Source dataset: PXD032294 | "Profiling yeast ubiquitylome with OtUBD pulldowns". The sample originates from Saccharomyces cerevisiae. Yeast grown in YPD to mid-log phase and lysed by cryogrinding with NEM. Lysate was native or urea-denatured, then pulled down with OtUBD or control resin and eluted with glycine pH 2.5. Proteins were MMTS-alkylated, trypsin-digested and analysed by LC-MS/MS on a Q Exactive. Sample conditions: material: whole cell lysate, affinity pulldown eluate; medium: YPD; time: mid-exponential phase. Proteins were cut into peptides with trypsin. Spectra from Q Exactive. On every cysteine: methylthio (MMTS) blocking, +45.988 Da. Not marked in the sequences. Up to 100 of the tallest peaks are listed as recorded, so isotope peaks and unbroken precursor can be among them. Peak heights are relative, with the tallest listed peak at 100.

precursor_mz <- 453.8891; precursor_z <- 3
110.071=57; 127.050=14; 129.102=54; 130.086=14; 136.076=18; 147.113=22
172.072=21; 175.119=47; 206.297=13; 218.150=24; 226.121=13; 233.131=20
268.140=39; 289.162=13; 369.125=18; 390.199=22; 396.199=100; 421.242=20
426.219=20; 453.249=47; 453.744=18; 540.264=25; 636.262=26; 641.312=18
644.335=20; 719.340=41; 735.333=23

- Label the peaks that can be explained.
  imm. H = 110.071, y_1 = 175.119, b_2 = 268.140, y_2 = 289.162, b_3 = 396.199, y_3 = 426.219, y_4 = 540.264, y_5 = 641.312, b_6 = 719.340

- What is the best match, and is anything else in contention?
  1) (pyro)-QRQPPETNHNR (0.99)